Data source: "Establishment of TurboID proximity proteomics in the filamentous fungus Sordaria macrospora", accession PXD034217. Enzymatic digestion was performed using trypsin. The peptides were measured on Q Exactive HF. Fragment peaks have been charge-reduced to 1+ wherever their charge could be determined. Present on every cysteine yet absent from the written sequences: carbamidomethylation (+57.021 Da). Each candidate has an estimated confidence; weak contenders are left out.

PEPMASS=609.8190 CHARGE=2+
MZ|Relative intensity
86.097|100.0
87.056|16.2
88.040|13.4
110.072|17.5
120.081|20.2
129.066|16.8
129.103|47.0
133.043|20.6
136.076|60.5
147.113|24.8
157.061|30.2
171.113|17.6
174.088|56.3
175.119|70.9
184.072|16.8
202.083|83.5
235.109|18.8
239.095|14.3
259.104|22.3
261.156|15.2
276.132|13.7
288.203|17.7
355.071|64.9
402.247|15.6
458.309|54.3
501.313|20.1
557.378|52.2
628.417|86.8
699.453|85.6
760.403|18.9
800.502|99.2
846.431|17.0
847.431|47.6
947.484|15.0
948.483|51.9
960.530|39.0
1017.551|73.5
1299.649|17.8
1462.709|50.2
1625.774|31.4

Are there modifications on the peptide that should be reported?
No modification to report.

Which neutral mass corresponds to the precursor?
Neutral mass = 2 × (m/z − 1.00728) = 1217.623 Da.

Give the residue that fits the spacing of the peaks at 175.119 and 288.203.
Difference 113.084, in line with leucine or isoleucine (L/I) (residue mass 113.084).

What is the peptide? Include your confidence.
NSGCTAAVAVLR 99%

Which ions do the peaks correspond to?
- Imm-L/I, 86.097
- a1+, 87.056
- Imm-C(cam), 133.043
- internal-AV, 171.113
- a2+, 174.088
- y1+, 175.119
- b2-H2O+, 184.072
- b2+, 202.083
- b3+, 259.104
- y2+, 288.203
- y4+, 458.309
- y5+, 557.378
- y6+, 628.417
- y7+, 699.453
- y8+, 800.502
- y9+, 960.530
- y10+, 1017.551